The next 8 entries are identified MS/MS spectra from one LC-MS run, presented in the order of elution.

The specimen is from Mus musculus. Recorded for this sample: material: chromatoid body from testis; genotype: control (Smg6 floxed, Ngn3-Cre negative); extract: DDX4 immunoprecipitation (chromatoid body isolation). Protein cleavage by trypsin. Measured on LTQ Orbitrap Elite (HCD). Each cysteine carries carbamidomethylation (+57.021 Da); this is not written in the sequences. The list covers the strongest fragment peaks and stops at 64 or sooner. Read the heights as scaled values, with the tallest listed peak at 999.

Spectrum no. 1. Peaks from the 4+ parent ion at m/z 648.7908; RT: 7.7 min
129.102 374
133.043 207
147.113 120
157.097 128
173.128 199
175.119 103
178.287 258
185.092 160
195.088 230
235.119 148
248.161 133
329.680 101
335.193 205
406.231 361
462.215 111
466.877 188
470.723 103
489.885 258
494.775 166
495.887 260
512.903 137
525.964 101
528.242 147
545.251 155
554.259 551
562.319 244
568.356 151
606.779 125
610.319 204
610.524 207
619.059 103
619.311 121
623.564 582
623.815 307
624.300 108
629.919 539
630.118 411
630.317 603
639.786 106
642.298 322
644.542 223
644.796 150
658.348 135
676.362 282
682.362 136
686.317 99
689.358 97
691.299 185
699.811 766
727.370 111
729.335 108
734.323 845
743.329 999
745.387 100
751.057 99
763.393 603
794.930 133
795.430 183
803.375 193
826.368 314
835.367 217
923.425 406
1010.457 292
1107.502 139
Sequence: HGPSSSHIHNTGADSPSCSNGVASTK
Estimated confidence: 0.99
Protein match: Ran-binding protein 10 (Ranbp10, Q6VN19)
Position in protein: 372-397
Residues whose order the peaks leave open: H1-G2, P3-I8, N10-G12, G21-V22
Marked peaks: 147.113 is y1; 248.161 is y2; 335.193 is y3; 406.231 is y4; 562.319 is y6; 676.362 is y7; 763.393 is y8; 923.425 is y9; 462.215 is y9²⁺; 1010.457 is y10; 1107.502 is y11; 554.259 is y11²⁺; 195.088 is b2; 803.375 is b8; 470.723 is b9²⁺; 606.779 is b12²⁺; 642.298 is b13²⁺; 699.811 is b14²⁺; 466.877 is b14³⁺; 743.329 is b15²⁺; 495.887 is b15³⁺; 528.242 is b16³⁺; 835.367 is b17²⁺; 129.102 is y1-H2O; 658.348 is y7-H2O; 329.680 is y7-H2O²⁺; 745.387 is y8-H2O; 545.251 is y11-H2O²⁺; 691.299 is b14-NH3²⁺; 734.323 is b15-H2O²⁺; 826.368 is b17-H2O²⁺; 644.542 is p-NH3⁴⁺; 157.097 is internal GV; 185.092 is internal PS; 133.043 is C(cam) immonium; 644.796 is p-NH3⁴⁺ iso1

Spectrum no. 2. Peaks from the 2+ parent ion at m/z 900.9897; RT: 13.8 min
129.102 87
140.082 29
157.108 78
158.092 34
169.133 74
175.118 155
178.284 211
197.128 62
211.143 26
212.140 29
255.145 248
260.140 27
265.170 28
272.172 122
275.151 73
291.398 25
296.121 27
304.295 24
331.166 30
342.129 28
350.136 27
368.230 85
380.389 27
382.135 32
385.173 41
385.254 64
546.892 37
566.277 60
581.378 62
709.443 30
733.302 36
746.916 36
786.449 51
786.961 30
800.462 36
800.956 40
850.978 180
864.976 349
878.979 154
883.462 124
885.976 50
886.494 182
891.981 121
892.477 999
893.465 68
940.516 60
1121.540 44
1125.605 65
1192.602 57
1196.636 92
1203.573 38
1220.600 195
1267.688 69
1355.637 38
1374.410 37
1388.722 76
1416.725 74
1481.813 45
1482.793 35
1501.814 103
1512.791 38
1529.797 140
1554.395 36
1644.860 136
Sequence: RYLTAAGQGSSGAPVLPR
Estimated confidence: 0.99
Protein match: Tudor domain-containing protein 6 (Tdrd6, P61407)
Position in protein: 211-228
Residues whose order the peaks leave open: L3-T4, G7-Q8, G9-S11, G12-A13, P14-V15
Marked peaks: 175.118 is y1; 272.172 is y2; 385.254 is y3; 581.378 is y5; 709.443 is y7; 940.516 is y10; 1125.605 is y12; 1196.636 is y13; 1267.688 is y14; 1481.813 is y16; 1644.860 is y17; 1220.600 is b13; 1416.725 is b15; 1529.797 is b16; 157.108 is y1-H2O; 158.092 is y1-NH3; 255.145 is y2-NH3; 368.230 is y3-NH3; 566.277 is b12-H2O²⁺; 1203.573 is b13-NH3; 1512.791 is b16-NH3; 1192.602 is a13; 1388.722 is a15; 1501.814 is a16; 891.981 is p-H2O²⁺; 892.477 is p-NH3²⁺; 169.133 is internal PV-CO; 197.128 is internal PV; 211.143 is internal LP

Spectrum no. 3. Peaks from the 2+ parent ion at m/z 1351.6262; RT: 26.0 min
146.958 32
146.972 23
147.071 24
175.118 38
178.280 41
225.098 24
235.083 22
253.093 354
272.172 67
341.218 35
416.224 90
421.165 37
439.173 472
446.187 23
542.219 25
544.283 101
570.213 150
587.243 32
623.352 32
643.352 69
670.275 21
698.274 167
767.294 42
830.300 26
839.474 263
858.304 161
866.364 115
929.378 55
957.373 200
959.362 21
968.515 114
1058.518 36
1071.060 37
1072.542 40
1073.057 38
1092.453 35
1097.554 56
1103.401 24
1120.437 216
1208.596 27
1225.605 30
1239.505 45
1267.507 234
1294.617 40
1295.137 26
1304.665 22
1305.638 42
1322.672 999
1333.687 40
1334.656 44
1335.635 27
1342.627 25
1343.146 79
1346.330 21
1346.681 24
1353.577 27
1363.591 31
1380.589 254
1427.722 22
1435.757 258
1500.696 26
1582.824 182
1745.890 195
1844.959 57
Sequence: DHWMQCVYFLPQEEPVVQGSPR
Estimated confidence: 0.99
Protein match: Protein arginine N-methyltransferase 7 (Prmt7, Q922X9)
Position in protein: 312-333
Residues whose order the peaks leave open: D1-H2, P15-V16, G19-S20
Marked peaks: 175.118 is y1; 272.172 is y2; 416.224 is y4; 544.283 is y5; 643.352 is y6; 839.474 is y8; 968.515 is y9; 1097.554 is y10; 1225.605 is y11; 1322.672 is y12; 1435.757 is y13; 1582.824 is y14; 1745.890 is y15; 1844.959 is y16; 253.093 is b2; 439.173 is b3; 570.213 is b4; 698.274 is b5; 858.304 is b6; 957.373 is b7; 1120.437 is b8; 1267.507 is b9; 1380.589 is b10; 1208.596 is y11-NH3; 1304.665 is y12-H2O; 1305.638 is y12-NH3; 1058.518 is y18-NH3²⁺; 235.083 is b2-H2O; 421.165 is b3-H2O; 1103.401 is b8-NH3; 225.098 is a2; 542.219 is a4; 670.275 is a5; 929.378 is a7; 1239.505 is a9; 1342.627 is p-H2O²⁺; 446.187 is internal WMQ

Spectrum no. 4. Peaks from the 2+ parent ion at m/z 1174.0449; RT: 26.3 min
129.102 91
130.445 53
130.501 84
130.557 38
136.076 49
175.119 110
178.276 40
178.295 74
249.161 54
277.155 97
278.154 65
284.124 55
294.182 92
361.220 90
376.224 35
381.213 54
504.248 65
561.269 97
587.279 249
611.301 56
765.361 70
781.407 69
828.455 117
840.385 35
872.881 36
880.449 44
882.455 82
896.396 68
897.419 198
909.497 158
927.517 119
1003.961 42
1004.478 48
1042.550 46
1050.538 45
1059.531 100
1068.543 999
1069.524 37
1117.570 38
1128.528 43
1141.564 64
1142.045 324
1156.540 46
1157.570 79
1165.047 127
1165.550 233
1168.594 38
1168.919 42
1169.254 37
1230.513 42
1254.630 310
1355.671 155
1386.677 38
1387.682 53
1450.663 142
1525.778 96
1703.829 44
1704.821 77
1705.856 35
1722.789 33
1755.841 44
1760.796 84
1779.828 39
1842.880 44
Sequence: SVREDGVFNISMDNTCSLFR
Estimated confidence: 0.90
Protein match: GMP synthase [glutamine-hydrolyzing] (Gmps, Q3THK7)
Position in protein: 122-141
Residues whose order the peaks leave open: S1-D5, G6-N9, S11-D13, N14-F19
Marked peaks: 175.119 is y1; 897.419 is y7; 1230.513 is y10; 1760.796 is y15; 587.279 is b5; 1004.478 is b9; 1117.570 is b10; 1450.663 is b13; 765.361 is y6-H2O; 1165.047 is p-H2O²⁺; 1165.550 is p-NH3²⁺
Further peaks fit a co-eluting peptide: VLPPVSTEGLTPDDVPALADSVR/2 at m/z 1174.62, with 361.220 is y3; 828.455 is y8; 1042.550 is y10; 1254.630 is y12; 1355.671 is y13; 1525.778 is y15

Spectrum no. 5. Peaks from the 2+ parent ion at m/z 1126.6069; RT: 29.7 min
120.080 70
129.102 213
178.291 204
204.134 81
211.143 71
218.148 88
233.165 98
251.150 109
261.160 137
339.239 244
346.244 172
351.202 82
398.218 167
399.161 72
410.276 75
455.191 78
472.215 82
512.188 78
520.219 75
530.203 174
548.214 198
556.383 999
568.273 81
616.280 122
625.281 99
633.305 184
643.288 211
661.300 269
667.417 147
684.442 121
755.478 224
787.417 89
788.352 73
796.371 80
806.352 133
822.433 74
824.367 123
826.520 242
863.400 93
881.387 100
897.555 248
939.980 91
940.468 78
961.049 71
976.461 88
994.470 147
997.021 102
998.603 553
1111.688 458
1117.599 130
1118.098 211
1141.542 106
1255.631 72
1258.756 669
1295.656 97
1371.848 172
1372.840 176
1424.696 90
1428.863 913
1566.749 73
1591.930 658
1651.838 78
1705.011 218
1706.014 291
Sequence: MGGSSGALYGLFLTAAAQPLKAK
Estimated confidence: 0.99
Protein match: Triokinase/FMN cyclase (Tkfc, Q8VC30)
Position in protein: 443-465
Residues whose order the peaks leave open: M1-A7, P19-L20, A22-K23
Marked peaks: 218.148 is y2; 346.244 is y3; 556.383 is y5; 684.442 is y6; 755.478 is y7; 826.520 is y8; 897.555 is y9; 998.603 is y10; 1111.688 is y11; 1258.756 is y12; 1371.848 is y13; 1428.863 is y14; 1591.930 is y15; 1705.011 is y16; 548.214 is b7; 661.300 is b8; 824.367 is b9; 881.387 is b10; 994.470 is b11; 1141.542 is b12; 129.102 is y1-H2O; 667.417 is y6-NH3; 530.203 is b7-H2O; 643.288 is b8-H2O; 806.352 is b9-H2O; 976.461 is b11-H2O; 520.219 is a7; 633.305 is a8; 796.371 is a9; 1117.599 is p-H2O²⁺; 1118.098 is p-NH3²⁺; 211.143 is internal PL; 233.165 is internal LF-CO; 261.160 is internal LF; 339.239 is internal PLK; 410.276 is internal PLKA; 120.080 is F immonium; 1372.840 is y13 iso1; 1706.014 is y16 iso1

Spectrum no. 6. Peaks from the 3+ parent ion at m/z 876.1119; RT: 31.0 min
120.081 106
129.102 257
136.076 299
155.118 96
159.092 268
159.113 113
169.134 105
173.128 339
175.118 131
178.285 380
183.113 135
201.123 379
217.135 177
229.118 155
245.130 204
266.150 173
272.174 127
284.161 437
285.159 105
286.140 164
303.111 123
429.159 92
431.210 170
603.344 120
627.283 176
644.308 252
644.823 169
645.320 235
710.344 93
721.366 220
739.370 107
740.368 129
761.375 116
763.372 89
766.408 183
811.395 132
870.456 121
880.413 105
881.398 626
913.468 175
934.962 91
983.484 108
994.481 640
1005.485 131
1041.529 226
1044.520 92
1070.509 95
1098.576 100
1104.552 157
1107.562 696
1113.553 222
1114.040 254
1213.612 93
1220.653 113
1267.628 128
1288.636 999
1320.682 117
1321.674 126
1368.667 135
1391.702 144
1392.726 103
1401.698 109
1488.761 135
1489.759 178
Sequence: LSTVSGTLESYSLPFMFYNDVKK
Estimated confidence: 0.90
Protein match: Structural maintenance of chromosomes flexible hinge domain-containing protein 1 (Smchd1, Q6P5D8)
Position in protein: 1598-1620
Residues whose order the peaks leave open: L1-S2, T3-V4, S5-G6, T7-Y11, P14-F15, N19-K23
Marked peaks: 603.344 is y5; 766.408 is y6; 913.468 is y7; 1044.520 is y8; 1288.636 is y10; 644.823 is y10²⁺; 1401.698 is y11; 1488.761 is y12; 1041.529 is y17²⁺; 1113.553 is y19²⁺; 1213.612 is y21²⁺; 201.123 is b2; 129.102 is y1-H2O; 1104.552 is y19-H2O²⁺; 183.113 is b2-H2O; 284.161 is b3-H2O; 870.456 is b9-H2O; 1320.682 is b13-H2O; 173.128 is a2; 431.210 is internal TLES; 120.081 is F immonium; 136.076 is Y immonium; 645.320 is y10²⁺ iso1; 1321.674 is b13-H2O iso1; 1489.759 is y12 iso1
Further peaks fit a co-eluting peptide: DLMGNILLCGGSTMLR/2 at m/z 875.94, with 175.118 is y1; 229.118 is b2; 644.308 is b6; 721.366 is y7; 881.398 is y8; 994.481 is y9; 1107.562 is y10; 1220.653 is y11

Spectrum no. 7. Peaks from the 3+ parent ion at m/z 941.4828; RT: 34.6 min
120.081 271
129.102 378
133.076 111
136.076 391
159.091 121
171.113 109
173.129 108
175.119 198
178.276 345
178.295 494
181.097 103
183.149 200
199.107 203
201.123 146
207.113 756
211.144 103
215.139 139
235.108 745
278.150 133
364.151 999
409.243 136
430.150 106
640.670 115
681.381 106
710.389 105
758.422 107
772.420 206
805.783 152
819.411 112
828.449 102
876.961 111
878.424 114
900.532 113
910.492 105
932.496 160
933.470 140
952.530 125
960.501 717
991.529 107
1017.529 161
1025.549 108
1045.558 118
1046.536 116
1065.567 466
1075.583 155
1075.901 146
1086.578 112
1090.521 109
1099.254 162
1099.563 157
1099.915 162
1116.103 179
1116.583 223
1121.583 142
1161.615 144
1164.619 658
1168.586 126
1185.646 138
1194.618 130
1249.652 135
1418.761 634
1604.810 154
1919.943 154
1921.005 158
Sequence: SFEMPTPLPAFWPSGKDEFVSLALR
Estimated confidence: 0.90
Protein match: ENTH domain containing 1 (Enthd1, E9Q1Z2)
Position in protein: 329-353
Residues whose order the peaks leave open: S1-F2, P7-L8, P9-W12, P13-L24
Marked peaks: 175.119 is y1; 1418.761 is y13; 960.501 is y17²⁺; 1065.567 is y19²⁺; 1116.103 is y20²⁺; 1164.619 is y21²⁺; 235.108 is b2; 364.151 is b3; 878.424 is b16-H2O²⁺; 207.113 is a2; 171.113 is internal PT-CO; 173.129 is internal SL-CO; 181.097 is internal PT-H2O; 183.149 is internal PL-CO; 199.107 is internal PT; 201.123 is internal SL; 211.144 is internal PL; 409.243 is internal PTPL; 120.081 is F immonium; 159.091 is W immonium

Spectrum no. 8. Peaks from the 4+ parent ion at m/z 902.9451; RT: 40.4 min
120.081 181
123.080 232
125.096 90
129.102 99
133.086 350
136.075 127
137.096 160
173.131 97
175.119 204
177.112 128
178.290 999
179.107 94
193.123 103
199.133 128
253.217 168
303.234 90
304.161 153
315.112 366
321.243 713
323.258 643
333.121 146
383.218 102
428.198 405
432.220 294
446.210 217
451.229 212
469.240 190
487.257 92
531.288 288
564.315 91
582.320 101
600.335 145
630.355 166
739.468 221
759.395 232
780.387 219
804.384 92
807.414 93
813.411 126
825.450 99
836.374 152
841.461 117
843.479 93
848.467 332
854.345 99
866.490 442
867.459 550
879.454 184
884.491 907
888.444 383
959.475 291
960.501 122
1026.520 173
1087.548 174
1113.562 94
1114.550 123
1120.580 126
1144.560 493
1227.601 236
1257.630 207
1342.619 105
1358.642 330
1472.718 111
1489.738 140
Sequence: ASGASILSTLANLEGEETFEVTMLGQAEEVVQER
Estimated confidence: 0.90
Protein match: T-complex protein 1 subunit alpha (Tcp1, P11983)
Position in protein: 322-355
Residues whose order the peaks leave open: A1-I6, S8-V21, T22-M23
Marked peaks: 175.119 is y1; 304.161 is y2; 432.220 is y3; 531.288 is y4; 630.355 is y5; 759.395 is y6; 888.444 is y7; 959.475 is y8; 1087.548 is y9; 1144.560 is y10; 1257.630 is y11; 1489.738 is y13; 487.257 is b6; 600.335 is b7; 1472.718 is y13-NH3; 469.240 is b6-H2O; 582.320 is b7-H2O; 120.081 is F immonium